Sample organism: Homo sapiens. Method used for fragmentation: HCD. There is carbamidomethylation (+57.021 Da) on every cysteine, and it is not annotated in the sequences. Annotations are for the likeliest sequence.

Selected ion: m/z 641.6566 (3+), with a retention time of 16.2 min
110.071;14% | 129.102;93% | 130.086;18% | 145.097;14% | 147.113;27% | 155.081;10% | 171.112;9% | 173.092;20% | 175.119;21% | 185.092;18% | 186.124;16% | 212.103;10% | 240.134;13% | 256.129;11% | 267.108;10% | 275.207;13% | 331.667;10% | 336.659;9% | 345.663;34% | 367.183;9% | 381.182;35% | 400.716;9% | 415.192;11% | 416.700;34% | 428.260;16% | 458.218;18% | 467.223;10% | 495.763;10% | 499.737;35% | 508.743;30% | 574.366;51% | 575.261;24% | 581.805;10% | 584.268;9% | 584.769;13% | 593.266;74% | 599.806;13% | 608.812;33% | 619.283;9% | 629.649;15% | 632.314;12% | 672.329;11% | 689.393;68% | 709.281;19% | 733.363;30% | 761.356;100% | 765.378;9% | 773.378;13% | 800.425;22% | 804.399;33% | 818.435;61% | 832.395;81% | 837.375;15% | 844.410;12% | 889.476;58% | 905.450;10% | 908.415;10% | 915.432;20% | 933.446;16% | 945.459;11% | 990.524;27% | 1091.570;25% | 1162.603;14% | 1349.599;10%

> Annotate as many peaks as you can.
147.11 [y1] | 275.21 [y2] | 574.37 [y6] | 689.39 [y7] | 818.44 [y8] | 889.48 [y9] | 990.52 [y10] | 495.76 [y10(2+)] | 1091.57 [y11] | 1162.60 [y12] | 581.81 [y12(2+)] | 593.27 [b5] | 345.66 [b6(2+)] | 761.36 [b7] | 381.18 [b7(2+)] | 832.40 [b8] | 416.70 [b8(2+)] | 933.45 [b9] | 467.22 [b9(2+)] | 1349.60 [b13] | 129.10 [y1-H2O] | 130.09 [y1-NH3] | 800.43 [y8-H2O] | 400.72 [y8-H2O(2+)] | 608.81 [y13-NH3(2+)] | 575.26 [b5-H2O] | 336.66 [b6-H2O(2+)] | 915.43 [b9-H2O] | 458.22 [b9-H2O(2+)] | 508.74 [b10-H2O(2+)] | 733.36 [a7] | 804.40 [a8] | 905.45 [a9] | 145.10 [internal AT-CO] | 155.08 [internal AT-H2O] | 173.09 [internal AT] | 185.09 [internal SP] | 186.12 [internal GK] | 240.13 [internal PAA] | 256.13 [internal SPA]

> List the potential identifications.
GREYSPAATTAEN[Deamidated]GGGKKK - 99%